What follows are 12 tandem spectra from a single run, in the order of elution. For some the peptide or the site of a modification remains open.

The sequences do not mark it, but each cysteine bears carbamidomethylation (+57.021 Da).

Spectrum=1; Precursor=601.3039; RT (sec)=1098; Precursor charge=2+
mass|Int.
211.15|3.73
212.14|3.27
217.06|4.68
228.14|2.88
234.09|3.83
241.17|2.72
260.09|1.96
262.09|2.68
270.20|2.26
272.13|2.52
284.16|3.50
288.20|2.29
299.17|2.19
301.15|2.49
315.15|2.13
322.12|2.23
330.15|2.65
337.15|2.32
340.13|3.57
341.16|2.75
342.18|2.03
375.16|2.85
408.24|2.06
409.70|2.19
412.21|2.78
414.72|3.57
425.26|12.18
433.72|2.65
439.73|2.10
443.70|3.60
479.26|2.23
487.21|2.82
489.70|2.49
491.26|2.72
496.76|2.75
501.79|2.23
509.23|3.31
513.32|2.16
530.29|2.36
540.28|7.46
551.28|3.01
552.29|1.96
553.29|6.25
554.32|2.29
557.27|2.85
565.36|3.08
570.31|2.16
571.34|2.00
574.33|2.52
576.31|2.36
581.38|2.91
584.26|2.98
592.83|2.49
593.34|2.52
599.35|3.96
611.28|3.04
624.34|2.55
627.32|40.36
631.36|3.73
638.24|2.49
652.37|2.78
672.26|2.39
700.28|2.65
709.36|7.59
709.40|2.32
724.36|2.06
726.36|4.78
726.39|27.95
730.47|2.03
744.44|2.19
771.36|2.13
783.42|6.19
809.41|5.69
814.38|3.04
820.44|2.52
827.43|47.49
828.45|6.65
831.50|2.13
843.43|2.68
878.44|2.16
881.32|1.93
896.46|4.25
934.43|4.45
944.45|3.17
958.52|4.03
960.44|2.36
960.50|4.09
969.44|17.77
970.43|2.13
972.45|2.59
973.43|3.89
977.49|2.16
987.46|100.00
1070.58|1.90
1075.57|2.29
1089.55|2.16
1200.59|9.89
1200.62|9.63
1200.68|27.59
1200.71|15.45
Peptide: TICTVSDHIR [high]
Protein match: Purine nucleoside phosphorylase DeoD-type (deoD, P0ABP9)
Stretches of unproven order: T1-I2, I9-R10
Peaks accounted for: 288.20 y(2) +IR | 425.26 y(3) +H | 540.28 y(4) +D | 627.32 y(5) +S | 726.39 y(6) +V | 827.43 y(7) +T | 987.46 y(8) +C | 375.16 b(3) +TIC | 408.24 y(3)-NH3 | 709.36 y(6)-NH3 | 969.44 y(8)-H2O | 970.43 y(8)-NH3 | 557.27 b(5)-H2O

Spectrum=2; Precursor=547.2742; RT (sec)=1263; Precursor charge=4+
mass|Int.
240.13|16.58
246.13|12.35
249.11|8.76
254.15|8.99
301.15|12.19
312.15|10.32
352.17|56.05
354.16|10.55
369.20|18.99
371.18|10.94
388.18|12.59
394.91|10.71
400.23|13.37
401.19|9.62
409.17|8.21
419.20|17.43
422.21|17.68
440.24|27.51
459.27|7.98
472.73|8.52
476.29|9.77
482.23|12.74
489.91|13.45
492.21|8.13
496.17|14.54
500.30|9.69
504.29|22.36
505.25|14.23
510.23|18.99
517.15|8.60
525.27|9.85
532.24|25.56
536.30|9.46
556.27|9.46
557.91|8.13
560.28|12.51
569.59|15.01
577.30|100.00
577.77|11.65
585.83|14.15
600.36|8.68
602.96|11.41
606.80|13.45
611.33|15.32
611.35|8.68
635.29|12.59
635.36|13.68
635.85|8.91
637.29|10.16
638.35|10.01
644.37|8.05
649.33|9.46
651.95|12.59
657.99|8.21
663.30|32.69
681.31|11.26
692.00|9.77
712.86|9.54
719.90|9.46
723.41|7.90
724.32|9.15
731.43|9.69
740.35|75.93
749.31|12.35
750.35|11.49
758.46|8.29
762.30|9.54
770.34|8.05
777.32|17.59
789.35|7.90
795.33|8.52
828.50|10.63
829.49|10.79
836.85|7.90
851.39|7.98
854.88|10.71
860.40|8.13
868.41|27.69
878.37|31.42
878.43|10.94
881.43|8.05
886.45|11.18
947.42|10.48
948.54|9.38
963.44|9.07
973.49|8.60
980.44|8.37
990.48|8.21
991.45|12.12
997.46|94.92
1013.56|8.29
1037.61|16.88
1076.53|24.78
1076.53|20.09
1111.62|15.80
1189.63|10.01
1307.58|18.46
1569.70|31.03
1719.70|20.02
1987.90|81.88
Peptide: LLT(-18.01)GIHNEDTIEQYHAHGR [low]; else LLTGIHNEDT(-18.01)IEQYHAHGR [very low]; else LLTGIHNE(-18.01)DTIEQYHAHGR [very low]; else LLTGIHNED(-18.01)TIEQYHAHGR [very low]
Protein match: Argininosuccinate synthase (argG, Q8X9M0)
Peaks accounted for, assuming the first: 369.20 y(3) +HGR | 440.24 y(4) +A | 577.30 y(5) +H | 740.35 y(6) +Y | 868.41 y(7) +Q | 997.46 y(8) +E | 1569.70 y(13) | 569.59 y(14)^3 +H | 980.44 y(17)^2 +T(-18.01)GI | 731.43 b(7) | 1076.53 b(10) +EDT | 1189.63 b(11) +I | 352.17 y(3)-NH3 | 560.28 y(5)-NH3 | 851.39 y(7)-NH3 | 254.15 internal-LT(-18.01)G | 496.17 internal-HNED

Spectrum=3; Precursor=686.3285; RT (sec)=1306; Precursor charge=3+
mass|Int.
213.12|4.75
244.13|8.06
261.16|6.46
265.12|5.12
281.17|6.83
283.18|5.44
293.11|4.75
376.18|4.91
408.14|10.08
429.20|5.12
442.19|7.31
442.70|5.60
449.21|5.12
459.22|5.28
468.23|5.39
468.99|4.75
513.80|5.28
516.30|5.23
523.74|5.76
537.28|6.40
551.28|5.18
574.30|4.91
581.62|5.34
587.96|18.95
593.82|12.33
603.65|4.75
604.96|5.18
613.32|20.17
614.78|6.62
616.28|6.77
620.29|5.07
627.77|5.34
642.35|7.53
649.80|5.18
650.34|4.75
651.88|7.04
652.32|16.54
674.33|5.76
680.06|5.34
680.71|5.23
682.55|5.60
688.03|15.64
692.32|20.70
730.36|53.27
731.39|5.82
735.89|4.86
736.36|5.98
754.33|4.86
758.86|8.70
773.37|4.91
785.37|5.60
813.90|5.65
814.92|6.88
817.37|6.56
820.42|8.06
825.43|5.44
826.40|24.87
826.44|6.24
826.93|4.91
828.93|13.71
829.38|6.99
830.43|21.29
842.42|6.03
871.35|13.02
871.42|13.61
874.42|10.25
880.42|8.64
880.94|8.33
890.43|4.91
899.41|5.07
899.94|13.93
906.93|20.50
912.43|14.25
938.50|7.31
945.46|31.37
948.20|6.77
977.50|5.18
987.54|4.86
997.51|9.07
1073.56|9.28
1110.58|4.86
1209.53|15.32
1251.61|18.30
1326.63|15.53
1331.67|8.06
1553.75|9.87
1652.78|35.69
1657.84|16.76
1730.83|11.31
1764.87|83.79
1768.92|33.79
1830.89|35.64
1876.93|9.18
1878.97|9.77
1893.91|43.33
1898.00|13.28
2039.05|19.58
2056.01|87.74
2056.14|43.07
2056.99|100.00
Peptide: YEN(+0.98)GKYDIKDVGVDNAGAK [high]
Protein match: Maltose/maltodextrin-binding periplasmic protein (malE, P0AEY0)
Stretches of unproven order: G4-D7, V13-K19
Peaks accounted for: 674.33 y(7) | 830.43 y(9) +VG | 945.46 y(10) +D | 1073.56 y(11) +K | 537.28 y(11)^2 | 593.82 y(12)^2 +I | 825.43 y(16)^2 | 1764.87 y(17) +N(+0.98) | 1893.91 y(18) +E | 293.11 b(2) +YE | 408.14 b(3) +N(+0.98) | 871.35 b(7) | 1326.63 b(11) | 692.32 b(12)^2 +G | 874.42 y(17)-NH3^2 | 1209.53 b(10)-H2O | 265.12 a(2) | 2056.99 precursor

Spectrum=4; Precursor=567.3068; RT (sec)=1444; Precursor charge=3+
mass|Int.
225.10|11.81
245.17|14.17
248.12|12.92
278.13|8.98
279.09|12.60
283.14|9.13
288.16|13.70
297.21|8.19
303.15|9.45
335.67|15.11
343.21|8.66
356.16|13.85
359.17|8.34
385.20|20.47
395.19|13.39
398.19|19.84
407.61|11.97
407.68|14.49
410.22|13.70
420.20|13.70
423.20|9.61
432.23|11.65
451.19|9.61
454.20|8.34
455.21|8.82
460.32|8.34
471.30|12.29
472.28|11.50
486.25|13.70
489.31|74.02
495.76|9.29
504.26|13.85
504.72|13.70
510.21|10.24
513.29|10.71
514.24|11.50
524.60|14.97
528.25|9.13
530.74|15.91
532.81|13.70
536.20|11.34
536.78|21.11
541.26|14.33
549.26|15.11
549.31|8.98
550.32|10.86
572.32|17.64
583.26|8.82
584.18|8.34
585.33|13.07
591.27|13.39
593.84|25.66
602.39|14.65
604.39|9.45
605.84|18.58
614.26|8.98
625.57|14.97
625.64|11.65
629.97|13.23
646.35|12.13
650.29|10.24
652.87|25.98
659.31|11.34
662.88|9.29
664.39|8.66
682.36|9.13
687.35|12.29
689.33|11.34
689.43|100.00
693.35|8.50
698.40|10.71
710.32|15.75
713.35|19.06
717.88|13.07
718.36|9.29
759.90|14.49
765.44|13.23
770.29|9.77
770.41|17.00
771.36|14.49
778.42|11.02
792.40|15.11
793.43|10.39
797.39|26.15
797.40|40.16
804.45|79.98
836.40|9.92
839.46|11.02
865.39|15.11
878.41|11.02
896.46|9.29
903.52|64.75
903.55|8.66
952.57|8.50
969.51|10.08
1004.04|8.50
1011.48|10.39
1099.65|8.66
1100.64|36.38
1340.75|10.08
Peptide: FQTHSPVVDSISVKR [fairly high]
Protein match: Large ribosomal subunit protein bL19 (rplS, P0A7K8)
Stretches of unproven order: F1-H4, P6-V7, S12-R15
Peaks accounted for: 489.31 y(4) | 602.39 y(5) +I | 689.43 y(6) +S | 804.45 y(7) +D | 903.52 y(8) +V | 1099.65 y(10) +PV | 550.32 y(10)^2 | 593.84 y(11)^2 +S | 514.24 b(4) | 797.39 b(7) +SPV | 896.46 b(8) +V | 1011.48 b(9) +D | 471.30 y(4)-H2O | 472.28 y(4)-NH3 | 585.33 y(11)-NH3^2 | 359.17 b(3)-H2O | 583.26 b(5)-H2O | 541.26 b(10)-NH3^2 | 454.20 internal-QTHS

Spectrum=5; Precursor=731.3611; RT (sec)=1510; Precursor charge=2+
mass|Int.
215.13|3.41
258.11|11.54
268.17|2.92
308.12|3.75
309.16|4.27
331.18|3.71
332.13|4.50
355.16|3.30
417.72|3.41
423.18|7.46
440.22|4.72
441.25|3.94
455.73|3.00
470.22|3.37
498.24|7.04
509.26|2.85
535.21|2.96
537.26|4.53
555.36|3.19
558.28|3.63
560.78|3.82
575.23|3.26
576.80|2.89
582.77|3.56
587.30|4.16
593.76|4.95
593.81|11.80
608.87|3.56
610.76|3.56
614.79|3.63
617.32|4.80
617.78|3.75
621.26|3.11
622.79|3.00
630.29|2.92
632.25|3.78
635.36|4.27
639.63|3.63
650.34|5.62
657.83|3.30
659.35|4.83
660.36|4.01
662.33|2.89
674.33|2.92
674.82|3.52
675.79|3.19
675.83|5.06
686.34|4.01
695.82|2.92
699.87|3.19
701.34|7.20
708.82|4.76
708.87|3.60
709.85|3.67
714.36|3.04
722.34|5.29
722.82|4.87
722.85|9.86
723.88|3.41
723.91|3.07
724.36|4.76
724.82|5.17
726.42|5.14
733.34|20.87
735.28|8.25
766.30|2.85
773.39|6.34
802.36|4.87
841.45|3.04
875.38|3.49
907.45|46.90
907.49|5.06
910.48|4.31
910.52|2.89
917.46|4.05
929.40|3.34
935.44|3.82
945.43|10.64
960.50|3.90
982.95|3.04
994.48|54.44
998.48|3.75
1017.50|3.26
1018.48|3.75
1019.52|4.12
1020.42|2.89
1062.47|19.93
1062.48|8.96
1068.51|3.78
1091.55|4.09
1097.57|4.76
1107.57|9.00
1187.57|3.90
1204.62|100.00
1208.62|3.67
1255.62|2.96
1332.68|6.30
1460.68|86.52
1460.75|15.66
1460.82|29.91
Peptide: EQPLSPGQSYDIK [low]
Peaks accounted for: 907.45 y(8) | 994.48 y(9) +S | 1107.57 y(10) +L | 1204.62 y(11) +P | 1332.68 y(12) +Q | 258.11 b(2) +EQ | 355.16 b(3) +P | 593.81 y(11)-H2O^2 | 657.83 y(12)-H2O^2 | 722.85 precursor-NH3^2

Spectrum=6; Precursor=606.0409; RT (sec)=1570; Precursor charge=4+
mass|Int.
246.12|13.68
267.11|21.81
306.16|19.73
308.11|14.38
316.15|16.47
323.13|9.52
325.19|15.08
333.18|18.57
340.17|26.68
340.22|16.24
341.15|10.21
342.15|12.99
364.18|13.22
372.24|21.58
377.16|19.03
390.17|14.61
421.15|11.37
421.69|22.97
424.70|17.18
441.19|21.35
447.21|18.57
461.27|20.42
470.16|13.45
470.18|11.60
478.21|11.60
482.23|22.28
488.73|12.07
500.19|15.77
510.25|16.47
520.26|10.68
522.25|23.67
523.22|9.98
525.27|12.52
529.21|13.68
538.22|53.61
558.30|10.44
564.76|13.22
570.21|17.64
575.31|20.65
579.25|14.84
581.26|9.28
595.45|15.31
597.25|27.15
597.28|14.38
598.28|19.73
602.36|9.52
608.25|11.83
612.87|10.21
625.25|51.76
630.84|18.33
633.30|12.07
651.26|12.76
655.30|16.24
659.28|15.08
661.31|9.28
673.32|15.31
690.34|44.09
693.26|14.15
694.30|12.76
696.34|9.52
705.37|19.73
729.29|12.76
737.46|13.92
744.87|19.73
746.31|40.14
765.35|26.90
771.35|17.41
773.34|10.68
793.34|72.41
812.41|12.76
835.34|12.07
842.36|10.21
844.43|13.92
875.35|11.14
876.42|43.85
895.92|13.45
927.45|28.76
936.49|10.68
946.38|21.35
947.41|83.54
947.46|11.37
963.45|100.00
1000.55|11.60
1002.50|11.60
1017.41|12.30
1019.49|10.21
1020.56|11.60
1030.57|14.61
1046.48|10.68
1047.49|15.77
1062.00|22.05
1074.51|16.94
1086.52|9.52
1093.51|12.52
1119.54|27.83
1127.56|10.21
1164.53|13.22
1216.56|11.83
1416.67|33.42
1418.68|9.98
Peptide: LVSDLDGHPAPGVAESWDNKDAK [fairly high]
Protein match: Periplasmic oligopeptide-binding protein OppA (oppA, P23843)
Stretches of unproven order: L1-A10, P11-E15, D21-K23
Peaks accounted for: 333.18 y(3) +DAK | 461.27 y(4) +K | 575.31 y(5) +N | 690.34 y(6) +D | 876.42 y(7) +W | 963.45 y(8) +S | 482.23 y(8)^2 | 1416.67 y(13) | 316.15 y(3)-NH3 | 673.32 y(6)-NH3 | 1093.51 b(21)-H2O^2

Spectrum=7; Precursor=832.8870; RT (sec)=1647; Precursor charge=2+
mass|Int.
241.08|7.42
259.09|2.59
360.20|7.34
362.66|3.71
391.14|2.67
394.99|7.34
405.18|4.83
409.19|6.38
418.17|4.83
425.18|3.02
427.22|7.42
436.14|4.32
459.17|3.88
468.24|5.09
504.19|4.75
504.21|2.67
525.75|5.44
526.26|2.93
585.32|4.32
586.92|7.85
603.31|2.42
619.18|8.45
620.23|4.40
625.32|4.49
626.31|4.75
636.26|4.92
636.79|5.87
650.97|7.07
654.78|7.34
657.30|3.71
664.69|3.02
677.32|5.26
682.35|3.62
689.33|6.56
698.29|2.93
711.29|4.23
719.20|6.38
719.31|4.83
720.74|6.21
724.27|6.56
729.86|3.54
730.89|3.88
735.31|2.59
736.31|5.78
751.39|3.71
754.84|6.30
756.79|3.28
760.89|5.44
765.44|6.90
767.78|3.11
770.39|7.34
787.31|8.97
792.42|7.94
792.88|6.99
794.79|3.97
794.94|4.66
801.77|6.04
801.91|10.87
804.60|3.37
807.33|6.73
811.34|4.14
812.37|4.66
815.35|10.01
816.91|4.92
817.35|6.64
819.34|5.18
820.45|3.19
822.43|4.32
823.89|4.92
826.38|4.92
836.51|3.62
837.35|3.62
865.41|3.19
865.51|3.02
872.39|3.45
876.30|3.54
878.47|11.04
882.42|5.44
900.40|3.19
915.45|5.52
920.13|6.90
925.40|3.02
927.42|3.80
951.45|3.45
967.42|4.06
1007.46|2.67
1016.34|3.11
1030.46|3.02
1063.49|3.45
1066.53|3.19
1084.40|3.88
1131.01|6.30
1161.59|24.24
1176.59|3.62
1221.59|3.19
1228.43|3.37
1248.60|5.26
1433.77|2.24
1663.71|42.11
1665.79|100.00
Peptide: GTEESPGEIELYQGR [medium]
Peaks accounted for: 360.20 y(3) +QGR | 878.47 y(7) | 1161.59 y(10) +PGE | 689.33 y(12)^2 +ES | 504.19 b(5) | 787.31 b(8) +PGE | 823.89 precursor-H2O^2

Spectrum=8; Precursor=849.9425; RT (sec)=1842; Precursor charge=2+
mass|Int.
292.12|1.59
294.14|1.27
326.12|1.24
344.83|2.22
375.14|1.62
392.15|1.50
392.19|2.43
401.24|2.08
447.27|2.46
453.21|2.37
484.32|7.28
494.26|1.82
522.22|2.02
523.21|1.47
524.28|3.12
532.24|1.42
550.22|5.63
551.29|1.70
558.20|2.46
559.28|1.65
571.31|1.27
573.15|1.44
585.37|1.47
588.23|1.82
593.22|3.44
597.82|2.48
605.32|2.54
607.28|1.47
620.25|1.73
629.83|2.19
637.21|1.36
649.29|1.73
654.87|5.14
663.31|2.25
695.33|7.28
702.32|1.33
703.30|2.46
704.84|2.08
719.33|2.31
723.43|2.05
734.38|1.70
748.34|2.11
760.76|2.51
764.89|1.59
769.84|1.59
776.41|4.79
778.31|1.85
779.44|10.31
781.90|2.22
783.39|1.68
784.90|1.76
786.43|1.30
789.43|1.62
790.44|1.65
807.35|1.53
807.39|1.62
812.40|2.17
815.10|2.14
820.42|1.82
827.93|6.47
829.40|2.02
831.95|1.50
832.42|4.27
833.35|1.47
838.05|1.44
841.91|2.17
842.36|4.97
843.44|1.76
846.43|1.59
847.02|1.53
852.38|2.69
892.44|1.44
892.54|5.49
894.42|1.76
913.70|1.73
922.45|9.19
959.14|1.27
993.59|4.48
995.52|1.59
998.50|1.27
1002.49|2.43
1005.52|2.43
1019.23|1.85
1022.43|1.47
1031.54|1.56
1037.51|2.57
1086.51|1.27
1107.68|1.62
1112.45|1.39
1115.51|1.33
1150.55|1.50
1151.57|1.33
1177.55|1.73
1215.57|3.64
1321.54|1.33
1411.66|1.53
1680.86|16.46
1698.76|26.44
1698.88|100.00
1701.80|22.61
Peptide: FEDNSLTIGHTPLVR [fairly high]
Protein match: Cysteine synthase A (cysK, P0ABK6)
Stretches of unproven order: E2-D3, N4-S5, G9-H10, P12-R15
Peaks accounted for: 484.32 y(4) | 585.37 y(5) +T | 779.44 y(7) +GH | 892.54 y(8) +I | 993.59 y(9) +T | 776.41 y(14)^2 | 392.15 b(3) +FED | 593.22 b(5) +NS | 807.35 b(7) +LT | 1215.57 b(11) | 704.84 b(13)-NH3^2 | 1698.88 precursor

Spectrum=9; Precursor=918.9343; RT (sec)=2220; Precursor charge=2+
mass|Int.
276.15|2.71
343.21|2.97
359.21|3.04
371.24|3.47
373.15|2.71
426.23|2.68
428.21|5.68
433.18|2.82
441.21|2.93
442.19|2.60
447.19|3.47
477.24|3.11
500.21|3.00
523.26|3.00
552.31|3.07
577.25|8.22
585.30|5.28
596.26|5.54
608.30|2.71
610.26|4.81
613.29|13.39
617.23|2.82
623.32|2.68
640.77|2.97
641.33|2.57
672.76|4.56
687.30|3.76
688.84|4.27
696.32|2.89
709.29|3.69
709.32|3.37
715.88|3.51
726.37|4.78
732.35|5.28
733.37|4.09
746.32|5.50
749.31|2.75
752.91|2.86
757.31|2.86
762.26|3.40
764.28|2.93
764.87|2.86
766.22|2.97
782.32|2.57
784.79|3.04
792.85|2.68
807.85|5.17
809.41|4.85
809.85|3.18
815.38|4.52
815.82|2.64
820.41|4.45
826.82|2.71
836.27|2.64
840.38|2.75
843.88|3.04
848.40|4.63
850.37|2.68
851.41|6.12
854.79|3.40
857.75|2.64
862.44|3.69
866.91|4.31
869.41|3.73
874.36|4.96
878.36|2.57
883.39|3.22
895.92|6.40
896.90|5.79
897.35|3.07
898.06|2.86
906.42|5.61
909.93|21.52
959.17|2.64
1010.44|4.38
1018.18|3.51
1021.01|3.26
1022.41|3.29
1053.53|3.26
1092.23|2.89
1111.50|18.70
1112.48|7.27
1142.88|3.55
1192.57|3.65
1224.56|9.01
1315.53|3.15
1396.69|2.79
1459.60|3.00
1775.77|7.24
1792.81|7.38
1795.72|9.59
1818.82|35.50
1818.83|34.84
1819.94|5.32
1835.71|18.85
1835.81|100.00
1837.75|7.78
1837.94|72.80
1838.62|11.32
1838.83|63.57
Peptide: GQDAAGIITIDAN(+0.98)NCFR [low]; else GQDAAGIITIDANN(+0.98)CFR [very low]
Peaks accounted for, assuming the first: 596.26 y(4) | 782.32 y(6) +AN(+0.98) | 897.35 y(7) +D | 1010.44 y(8) +I | 1111.50 y(9) +T | 1224.56 y(10) +I | 733.37 y(13)^2 +AGI | 500.21 b(6) | 613.29 b(7) +I | 726.37 b(8) +I | 688.84 y(12)-H2O^2 | 809.41 b(9)-H2O | 585.30 a(7) | 909.93 precursor-H2O^2

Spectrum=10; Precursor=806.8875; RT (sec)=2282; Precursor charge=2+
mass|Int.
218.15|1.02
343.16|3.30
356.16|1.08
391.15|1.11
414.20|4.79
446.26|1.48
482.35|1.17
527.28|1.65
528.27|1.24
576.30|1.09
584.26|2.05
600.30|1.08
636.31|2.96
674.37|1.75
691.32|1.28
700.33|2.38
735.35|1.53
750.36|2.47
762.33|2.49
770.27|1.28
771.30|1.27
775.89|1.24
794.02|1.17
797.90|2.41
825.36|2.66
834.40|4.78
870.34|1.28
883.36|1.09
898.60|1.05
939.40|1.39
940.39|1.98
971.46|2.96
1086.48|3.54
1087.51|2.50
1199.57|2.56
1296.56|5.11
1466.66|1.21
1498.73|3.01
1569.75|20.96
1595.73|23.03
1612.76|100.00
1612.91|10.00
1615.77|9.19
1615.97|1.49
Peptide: (+43.01)-AVEALDHCVEEVAK [fairly high]
Protein match: 2,3-bisphosphoglycerate-independent phosphoglycerate mutase (gpmI, Q8XDE9)
Stretches of unproven order: V9-E10
Peaks accounted for: 218.15 y(2) +AK | 446.26 y(4) +EV | 674.37 y(6) +VE | 834.40 y(7) +C | 971.46 y(8) +H | 1086.48 y(9) +D | 1199.57 y(10) +L | 600.30 y(10)^2 | 700.33 y(12)^2 +EA | 1498.73 y(13) +V | 343.16 b(3) +(+43.01)-AVE | 414.20 b(4) +A | 527.28 b(5) +L | 939.40 b(8) +DHC | 584.26 b(10)^2 +VE | 1296.56 b(11) +E | 1466.66 b(13) +VA | 691.32 y(12)-H2O^2 | 797.90 precursor-H2O^2 | 1612.76 precursor

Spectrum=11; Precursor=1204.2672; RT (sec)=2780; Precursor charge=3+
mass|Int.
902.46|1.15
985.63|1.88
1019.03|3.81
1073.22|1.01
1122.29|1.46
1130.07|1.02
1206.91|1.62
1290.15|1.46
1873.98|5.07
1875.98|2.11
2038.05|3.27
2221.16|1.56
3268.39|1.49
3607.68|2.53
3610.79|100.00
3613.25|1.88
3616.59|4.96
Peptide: NTFLSEDQVDQLALYAPQATVNRIDNYEVVGK [low]
Peaks accounted for: 1873.98 y(17) | 1019.03 y(18)^2 +Y | 2221.16 y(20) +AL | 3610.79 precursor

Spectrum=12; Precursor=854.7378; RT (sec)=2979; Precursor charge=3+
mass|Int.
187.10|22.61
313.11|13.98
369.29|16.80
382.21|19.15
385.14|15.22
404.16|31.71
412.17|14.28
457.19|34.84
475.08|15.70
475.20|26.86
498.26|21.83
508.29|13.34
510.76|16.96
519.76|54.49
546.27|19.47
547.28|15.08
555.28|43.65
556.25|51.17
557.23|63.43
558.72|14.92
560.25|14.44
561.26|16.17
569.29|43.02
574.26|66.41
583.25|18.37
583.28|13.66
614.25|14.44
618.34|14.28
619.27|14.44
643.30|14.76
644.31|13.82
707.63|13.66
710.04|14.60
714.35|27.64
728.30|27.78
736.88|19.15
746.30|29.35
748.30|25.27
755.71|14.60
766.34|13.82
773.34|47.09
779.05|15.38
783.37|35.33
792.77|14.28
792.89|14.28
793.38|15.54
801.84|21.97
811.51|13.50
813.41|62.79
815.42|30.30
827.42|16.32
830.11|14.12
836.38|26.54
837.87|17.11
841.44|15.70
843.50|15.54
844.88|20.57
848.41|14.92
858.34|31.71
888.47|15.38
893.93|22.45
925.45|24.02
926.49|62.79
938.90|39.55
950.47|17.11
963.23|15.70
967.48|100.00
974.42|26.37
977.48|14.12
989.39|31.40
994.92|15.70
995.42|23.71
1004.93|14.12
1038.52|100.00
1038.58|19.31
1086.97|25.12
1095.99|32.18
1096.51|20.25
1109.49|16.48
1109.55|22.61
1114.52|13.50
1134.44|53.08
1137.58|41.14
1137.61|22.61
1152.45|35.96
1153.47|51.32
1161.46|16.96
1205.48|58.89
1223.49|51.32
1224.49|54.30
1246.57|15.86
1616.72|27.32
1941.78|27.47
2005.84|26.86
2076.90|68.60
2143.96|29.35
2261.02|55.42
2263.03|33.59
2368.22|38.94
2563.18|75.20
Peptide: GMNTAVGDEGGYAPNLGSNAEALAVIA [fairly high]
Protein match: Enolase (eno, P0A6Q1)
Stretches of unproven order: G1-T4, G7-D8, E9-G11, P14-E21, L23-A24, V25-A27
Peaks accounted for: 404.16 b(4) | 475.20 b(5) +A | 574.26 b(6) +V | 746.30 b(8) +GD | 989.39 b(11) +EGG | 1152.45 b(12) +Y | 1223.49 b(13) +A | 2005.84 b(21) | 2076.90 b(22) +A | 2261.02 b(24) +LA | 457.19 b(5)-H2O | 556.25 b(6)-H2O | 557.23 b(6)-NH3 | 614.25 b(7)-NH3 | 728.30 b(8)-H2O | 858.34 b(9)-NH3 | 1134.44 b(12)-H2O | 1205.48 b(13)-H2O | 546.27 a(6) | 583.28 internal-PNLGSN | 1224.49 b(13) iso1

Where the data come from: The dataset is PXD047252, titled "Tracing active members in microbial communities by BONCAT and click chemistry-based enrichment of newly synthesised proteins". Organisms in this study: Saccharomyces cerevisiae and Escherichia coli str. K-12 substr. W3110. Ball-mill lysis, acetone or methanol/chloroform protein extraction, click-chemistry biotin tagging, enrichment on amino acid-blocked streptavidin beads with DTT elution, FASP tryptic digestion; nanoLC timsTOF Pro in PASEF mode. Conditions of this sample: extract: newly synthesised protein eluate (amino acid-blocked streptavidin beads). For digestion, trypsin was used. Mass spectrometer: Bruker Daltonics timsTOF series.